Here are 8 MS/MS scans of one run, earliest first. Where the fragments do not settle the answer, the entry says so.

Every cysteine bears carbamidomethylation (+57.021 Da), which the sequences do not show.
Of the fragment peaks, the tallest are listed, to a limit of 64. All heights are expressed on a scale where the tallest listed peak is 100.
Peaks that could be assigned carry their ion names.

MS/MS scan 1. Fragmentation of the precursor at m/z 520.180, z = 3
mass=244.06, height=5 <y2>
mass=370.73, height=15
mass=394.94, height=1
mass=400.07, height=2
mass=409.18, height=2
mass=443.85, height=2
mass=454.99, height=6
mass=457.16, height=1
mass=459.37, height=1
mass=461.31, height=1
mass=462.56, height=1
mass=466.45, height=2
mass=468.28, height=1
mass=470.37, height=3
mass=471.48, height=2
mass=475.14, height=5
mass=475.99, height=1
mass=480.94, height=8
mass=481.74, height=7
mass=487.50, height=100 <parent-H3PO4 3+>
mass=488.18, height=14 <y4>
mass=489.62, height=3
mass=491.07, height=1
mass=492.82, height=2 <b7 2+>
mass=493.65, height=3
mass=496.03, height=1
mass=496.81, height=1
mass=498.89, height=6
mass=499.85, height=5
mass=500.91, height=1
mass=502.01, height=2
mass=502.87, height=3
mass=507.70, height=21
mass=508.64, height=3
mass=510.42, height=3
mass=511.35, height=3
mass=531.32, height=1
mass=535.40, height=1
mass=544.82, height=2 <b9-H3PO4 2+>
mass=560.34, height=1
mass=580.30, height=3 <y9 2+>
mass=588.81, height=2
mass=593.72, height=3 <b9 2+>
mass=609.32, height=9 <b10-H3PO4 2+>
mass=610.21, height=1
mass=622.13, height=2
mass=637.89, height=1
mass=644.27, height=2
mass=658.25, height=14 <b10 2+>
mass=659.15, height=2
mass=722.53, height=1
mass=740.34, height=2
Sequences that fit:
* M[Oxidation]HDS[Phospho]HLS[Phospho]SDEPK (prob. 60%)
* M[Oxidation]HDS[Phospho]HLSS[Phospho]DEPK (prob. 35%)
Too few site-determining ions to place the modification firmly.
Protein: Excitatory amino acid transporter 2 (Slc1a2, P43006)
Protein positions: 18-29
Precursor neutral mass: 1557.518 Da

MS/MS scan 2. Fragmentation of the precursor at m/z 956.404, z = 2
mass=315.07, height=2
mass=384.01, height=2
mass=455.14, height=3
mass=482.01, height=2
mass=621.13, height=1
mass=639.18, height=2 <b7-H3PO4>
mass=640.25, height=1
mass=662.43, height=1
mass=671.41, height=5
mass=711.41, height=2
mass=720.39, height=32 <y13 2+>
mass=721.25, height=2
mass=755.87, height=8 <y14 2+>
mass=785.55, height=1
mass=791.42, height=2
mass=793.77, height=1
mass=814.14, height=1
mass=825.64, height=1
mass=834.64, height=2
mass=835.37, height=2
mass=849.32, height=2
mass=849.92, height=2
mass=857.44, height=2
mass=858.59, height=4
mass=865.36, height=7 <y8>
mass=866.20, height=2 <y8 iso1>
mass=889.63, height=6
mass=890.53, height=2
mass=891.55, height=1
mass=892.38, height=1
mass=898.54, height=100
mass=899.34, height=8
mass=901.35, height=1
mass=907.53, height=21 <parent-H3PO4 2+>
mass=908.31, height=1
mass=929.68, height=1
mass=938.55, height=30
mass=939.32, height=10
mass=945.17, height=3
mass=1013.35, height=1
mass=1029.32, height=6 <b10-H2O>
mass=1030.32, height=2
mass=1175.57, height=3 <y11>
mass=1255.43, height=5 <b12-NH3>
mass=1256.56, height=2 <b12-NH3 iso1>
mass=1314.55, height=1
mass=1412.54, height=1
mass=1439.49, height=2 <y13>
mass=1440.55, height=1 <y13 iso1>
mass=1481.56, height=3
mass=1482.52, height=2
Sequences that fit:
* ENSAAPS[Phospho]PGRPQSAS[Phospho]PAK (prob. 95%)
Modifications: phosphorylation on S7 and phosphorylation on S15
Cleavages seen: 4 of 17
Protein: Paralemmin-1 (Palm, Q9Z0P4)
Protein positions: 110-127
Precursor neutral mass: 1910.793 Da

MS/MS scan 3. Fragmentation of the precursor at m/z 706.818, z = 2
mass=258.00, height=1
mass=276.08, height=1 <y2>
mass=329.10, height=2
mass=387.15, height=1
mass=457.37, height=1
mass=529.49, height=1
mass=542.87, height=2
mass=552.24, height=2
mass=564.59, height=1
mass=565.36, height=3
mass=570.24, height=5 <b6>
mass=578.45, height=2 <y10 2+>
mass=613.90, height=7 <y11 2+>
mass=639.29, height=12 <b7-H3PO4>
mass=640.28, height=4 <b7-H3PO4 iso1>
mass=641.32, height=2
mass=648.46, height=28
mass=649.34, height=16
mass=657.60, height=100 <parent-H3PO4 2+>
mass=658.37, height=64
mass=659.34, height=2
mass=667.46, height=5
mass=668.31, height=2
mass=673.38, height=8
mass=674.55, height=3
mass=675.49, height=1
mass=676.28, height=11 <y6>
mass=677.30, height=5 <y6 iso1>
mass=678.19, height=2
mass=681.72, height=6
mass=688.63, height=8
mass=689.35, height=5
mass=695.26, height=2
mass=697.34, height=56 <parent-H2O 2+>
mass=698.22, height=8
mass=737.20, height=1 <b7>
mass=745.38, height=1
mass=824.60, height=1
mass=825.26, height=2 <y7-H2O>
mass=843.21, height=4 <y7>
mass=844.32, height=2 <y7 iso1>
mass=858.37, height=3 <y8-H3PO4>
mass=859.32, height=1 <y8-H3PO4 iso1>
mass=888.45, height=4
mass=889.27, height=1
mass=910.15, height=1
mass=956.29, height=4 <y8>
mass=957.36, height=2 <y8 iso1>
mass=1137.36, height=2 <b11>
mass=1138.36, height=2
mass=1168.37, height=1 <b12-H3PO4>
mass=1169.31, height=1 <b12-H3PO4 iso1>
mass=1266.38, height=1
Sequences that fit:
* GEAAKLS[Phospho]PSSEEK (prob. 35%)
* GEAAKLSPS[Phospho]SEEK (prob. 35%)
* GEAAKLSPSS[Phospho]EEK (prob. 30%)
Too few site-determining ions to place the modification firmly.
Protein: DnaJ homolog subfamily B member 2 (Dnajb2, Q9QYI5)
Protein positions: 305-317
Precursor neutral mass: 1411.621 Da

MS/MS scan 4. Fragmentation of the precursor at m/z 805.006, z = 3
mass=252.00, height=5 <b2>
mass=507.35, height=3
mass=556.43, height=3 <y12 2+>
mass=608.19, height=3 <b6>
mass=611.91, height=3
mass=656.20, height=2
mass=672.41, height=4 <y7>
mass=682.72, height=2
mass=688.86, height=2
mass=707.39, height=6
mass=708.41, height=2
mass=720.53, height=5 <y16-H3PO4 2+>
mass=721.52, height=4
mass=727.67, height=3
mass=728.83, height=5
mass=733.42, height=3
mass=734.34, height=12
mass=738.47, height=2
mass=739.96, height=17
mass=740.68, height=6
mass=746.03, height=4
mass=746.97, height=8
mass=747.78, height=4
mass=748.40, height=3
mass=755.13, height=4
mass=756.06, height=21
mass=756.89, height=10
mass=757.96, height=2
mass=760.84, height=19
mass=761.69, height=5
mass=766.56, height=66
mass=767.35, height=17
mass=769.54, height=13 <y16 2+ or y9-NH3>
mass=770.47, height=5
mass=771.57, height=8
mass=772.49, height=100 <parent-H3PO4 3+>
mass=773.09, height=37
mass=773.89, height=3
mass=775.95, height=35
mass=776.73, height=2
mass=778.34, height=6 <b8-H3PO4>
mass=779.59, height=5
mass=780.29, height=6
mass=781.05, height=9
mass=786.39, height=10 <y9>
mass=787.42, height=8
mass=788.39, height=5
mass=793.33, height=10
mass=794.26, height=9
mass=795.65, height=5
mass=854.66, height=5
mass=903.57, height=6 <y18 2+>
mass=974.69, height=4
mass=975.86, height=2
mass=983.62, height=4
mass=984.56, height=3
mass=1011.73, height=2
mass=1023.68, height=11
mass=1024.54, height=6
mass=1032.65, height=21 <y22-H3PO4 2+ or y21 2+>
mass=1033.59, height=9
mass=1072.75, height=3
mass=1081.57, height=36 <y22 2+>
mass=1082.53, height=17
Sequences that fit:
* NHPGSDTS[Phospho]PEAEAS[Phospho]SGGGGVALKK (prob. 40%)
* NHPGSDTS[Phospho]PEAEASS[Phospho]GGGGVALKK (prob. 35%)
* NHPGSDT[Phospho]SPEAEAS[Phospho]SGGGGVALKK (prob. 5%)
* NHPGSDT[Phospho]SPEAEASS[Phospho]GGGGVALKK (prob. 5%)
Too few site-determining ions to place the modification firmly.
Protein: Large neutral amino acids transporter small subunit 2 (Slc7a8, Q9QXW9)
Protein positions: 14-37
Precursor neutral mass: 2411.996 Da

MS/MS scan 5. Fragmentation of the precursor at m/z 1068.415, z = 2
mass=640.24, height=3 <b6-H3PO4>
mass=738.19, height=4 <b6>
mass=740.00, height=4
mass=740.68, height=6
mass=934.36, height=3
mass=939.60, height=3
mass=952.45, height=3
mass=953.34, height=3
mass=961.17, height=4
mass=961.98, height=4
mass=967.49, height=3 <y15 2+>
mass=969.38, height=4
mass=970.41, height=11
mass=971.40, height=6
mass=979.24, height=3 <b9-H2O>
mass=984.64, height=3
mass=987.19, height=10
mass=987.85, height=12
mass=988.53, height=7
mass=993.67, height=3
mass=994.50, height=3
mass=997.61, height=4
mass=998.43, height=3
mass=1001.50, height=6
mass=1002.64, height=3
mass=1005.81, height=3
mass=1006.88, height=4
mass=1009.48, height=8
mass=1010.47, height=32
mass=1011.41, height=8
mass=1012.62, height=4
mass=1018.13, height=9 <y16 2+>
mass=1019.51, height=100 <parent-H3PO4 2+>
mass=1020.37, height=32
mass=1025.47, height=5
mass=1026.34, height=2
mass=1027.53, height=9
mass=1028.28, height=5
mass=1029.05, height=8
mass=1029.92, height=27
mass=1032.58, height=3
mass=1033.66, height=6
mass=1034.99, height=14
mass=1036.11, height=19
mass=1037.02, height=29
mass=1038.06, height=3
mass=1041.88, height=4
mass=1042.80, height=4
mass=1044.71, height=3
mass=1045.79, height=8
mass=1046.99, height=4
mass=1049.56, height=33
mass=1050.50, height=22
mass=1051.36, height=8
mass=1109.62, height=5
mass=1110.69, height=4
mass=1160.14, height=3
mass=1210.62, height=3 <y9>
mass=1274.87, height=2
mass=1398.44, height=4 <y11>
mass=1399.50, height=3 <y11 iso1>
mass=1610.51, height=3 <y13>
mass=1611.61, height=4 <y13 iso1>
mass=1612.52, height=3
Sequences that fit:
* TTRS[Phospho]PDTSAYCYETM[Oxidation]EK (prob. 90%)
* TT[Phospho]RSPDTSAYCYETM[Oxidation]EK (prob. 5%)
Too few site-determining ions to place the modification firmly.
Modifications: phosphorylation on S4 and oxidation on M15
Cleavages seen: 5 of 16
Protein: Microtubule-associated protein 1B (Map1b, P14873)
Protein positions: 2027-2043
Precursor neutral mass: 2134.815 Da

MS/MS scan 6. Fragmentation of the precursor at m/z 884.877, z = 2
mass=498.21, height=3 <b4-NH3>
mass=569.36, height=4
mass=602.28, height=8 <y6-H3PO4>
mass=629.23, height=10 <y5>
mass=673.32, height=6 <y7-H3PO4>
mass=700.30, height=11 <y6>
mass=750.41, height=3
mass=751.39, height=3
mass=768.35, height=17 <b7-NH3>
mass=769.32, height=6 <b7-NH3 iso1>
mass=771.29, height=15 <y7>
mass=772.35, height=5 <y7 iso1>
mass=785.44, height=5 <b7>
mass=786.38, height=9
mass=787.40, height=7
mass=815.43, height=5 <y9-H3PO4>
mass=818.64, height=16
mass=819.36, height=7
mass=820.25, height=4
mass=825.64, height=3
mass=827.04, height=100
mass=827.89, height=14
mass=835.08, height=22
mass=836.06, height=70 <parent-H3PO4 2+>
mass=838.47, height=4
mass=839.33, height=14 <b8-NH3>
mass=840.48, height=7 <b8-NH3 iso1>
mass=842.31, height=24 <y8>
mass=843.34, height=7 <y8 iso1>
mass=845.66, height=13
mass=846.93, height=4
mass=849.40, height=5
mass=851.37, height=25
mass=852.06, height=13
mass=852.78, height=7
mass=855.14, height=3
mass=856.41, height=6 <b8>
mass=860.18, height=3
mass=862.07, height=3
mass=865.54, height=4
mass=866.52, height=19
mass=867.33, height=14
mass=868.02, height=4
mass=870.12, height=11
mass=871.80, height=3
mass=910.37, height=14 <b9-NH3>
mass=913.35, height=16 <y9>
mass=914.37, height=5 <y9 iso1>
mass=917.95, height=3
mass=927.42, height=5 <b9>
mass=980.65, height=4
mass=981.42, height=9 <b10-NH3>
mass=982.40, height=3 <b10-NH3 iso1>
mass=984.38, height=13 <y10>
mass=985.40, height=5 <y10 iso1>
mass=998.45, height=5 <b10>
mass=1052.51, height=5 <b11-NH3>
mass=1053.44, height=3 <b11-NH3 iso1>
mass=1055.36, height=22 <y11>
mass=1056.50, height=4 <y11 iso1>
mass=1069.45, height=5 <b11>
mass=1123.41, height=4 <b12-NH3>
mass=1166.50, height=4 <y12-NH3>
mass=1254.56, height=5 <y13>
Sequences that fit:
* QQEEAQAAAAAASAES[Phospho]R (prob. 50%)
* QQEEAQAAAAAAS[Phospho]AESR (prob. 45%)
Too few site-determining ions to place the modification firmly.
Protein: Sodium channel protein type 2 subunit alpha (Scn2a, B1AWN6)
Protein positions: 456-472
Precursor neutral mass: 1767.739 Da

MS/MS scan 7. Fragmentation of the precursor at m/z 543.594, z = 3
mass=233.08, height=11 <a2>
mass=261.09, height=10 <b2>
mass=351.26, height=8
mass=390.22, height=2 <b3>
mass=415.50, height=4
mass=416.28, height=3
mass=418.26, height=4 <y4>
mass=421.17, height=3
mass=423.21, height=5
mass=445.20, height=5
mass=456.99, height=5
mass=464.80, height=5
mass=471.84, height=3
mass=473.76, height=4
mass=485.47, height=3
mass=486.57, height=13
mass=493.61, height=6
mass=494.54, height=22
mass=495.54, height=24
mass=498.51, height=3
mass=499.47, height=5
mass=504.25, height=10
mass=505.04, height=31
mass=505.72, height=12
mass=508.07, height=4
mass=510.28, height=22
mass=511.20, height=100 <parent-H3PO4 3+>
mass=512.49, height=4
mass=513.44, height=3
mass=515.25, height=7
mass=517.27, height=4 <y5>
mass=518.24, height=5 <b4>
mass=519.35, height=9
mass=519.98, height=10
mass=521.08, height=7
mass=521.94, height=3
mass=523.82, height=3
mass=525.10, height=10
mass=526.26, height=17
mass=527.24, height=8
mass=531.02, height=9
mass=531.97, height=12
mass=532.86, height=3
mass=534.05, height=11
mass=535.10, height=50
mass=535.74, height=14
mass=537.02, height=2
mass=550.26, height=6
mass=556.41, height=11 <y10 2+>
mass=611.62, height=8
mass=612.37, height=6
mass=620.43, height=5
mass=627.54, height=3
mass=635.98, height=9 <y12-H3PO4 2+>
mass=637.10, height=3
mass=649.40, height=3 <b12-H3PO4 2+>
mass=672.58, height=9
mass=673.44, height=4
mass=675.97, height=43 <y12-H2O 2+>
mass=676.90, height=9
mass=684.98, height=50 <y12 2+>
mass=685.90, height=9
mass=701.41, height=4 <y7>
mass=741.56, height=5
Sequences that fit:
* FLEQSRS[Phospho]PSVSPSK (prob. 95%)
Modifications: phosphorylation on S7
Cleavages seen: 6 of 13
Protein: Syndetin (Vps50, Q8CI71)
Protein positions: 488-501
Precursor neutral mass: 1627.760 Da

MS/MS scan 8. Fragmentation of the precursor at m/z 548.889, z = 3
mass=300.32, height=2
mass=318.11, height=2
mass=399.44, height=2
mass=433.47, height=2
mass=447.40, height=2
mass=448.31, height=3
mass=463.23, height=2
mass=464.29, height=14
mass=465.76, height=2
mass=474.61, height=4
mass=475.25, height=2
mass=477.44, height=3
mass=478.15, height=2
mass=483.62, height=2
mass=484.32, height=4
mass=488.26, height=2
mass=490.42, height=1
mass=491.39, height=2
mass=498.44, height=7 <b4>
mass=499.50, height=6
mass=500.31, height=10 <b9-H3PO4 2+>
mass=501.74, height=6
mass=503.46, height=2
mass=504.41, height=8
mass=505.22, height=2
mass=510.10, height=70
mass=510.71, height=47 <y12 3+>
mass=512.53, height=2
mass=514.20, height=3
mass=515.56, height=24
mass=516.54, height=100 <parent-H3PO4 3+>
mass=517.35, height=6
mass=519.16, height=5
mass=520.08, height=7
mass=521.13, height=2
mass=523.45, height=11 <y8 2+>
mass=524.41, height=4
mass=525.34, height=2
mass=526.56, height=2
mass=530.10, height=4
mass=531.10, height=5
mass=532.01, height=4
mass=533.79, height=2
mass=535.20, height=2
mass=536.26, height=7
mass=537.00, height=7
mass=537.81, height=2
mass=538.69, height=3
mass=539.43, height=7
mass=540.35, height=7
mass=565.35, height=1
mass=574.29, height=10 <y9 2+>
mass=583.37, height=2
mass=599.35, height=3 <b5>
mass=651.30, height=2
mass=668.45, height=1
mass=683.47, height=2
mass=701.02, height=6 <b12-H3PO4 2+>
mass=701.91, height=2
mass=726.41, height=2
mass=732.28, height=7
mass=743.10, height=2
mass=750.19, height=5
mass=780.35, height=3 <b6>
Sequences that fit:
* DRLITT[Phospho]DSDGT[Phospho]YK (prob. 40%)
* DRLITT[Phospho]DS[Phospho]DGTYK (prob. 35%)
* DRLITT[Phospho]DSDGTY[Phospho]K (prob. 5%)
* DRLITTDS[Phospho]DGT[Phospho]YK (prob. 5%)
Too few site-determining ions to place the modification firmly.
Precursor neutral mass: 1643.645 Da

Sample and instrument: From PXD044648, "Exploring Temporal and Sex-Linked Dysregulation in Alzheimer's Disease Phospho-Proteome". Sample: Mus musculus. Global hippocampal phosphoproteome profiling of the 5XFAD familial Alzheimer's disease mouse model versus wild-type mice across three ages (three, six and nine months) with equal numbers of males and females. These runs belong to the nine-month time point. The sample: material: hippocampus; time: 9 months of age; extract: TiO2-enriched phosphopeptides. Protease for the digest: trypsin. Acquisition details: instrument LTQ Orbitrap Elite, fragmentation CID. The fragment scans are low resolution (about ±0.5 m/z).